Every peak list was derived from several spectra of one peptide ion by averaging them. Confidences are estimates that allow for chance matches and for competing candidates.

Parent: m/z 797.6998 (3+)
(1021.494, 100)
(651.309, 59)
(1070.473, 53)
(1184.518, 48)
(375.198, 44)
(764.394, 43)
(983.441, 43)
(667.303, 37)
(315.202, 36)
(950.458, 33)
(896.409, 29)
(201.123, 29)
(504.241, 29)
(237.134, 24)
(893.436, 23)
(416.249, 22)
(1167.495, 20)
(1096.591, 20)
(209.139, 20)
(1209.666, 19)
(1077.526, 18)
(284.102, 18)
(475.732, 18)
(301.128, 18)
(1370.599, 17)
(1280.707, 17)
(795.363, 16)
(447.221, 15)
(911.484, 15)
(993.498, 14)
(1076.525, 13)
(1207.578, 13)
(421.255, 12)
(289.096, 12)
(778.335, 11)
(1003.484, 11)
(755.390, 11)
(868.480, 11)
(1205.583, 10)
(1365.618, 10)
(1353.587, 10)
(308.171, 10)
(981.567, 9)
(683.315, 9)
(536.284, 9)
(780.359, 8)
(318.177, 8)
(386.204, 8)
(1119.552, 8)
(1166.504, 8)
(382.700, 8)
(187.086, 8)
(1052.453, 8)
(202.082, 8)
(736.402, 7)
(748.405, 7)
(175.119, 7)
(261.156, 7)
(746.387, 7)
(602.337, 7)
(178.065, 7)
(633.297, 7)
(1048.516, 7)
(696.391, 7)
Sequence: HVAIDDIEGAWNSSTQYEGGNK
Match confidence: near certain, 99%
Modifications: none
Elemental formula: C102H151N29O38
Intensity explained: 69%
Cleavages seen: 19 of 21
Source protein: Glutamine synthetase (glnA, P0A9C5)
Taxon: Escherichia coli
Order taken from the database: H1-V2, N21-K22
Labelled peaks:
y2	261.156
y3	318.177
y4	375.198
y5	504.241
y6	667.303
y7	795.363
y8	896.409
y9	983.441
y10	1070.473
y11	1184.518
y12	1370.599
b2	237.134
b3	308.171
b4	421.255
b5	536.284
b6	651.309
b7	764.394
b7²⁺	382.700
b8	893.436
b8²⁺	447.221
b9	950.458
b9²⁺	475.732
b10	1021.494
b11	1207.578
y7-NH3	778.335
y11-H2O	1166.504
y11-NH3	1167.495
b6-H2O	633.297
b7-H2O	746.387
b10-H2O	1003.484
a2	209.139
a7	736.402
a10	993.498
internal NS	202.082
internal WN	301.128

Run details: The biological source of the sample is Escherichia coli. Tandem mass spectra were obtained by HCD.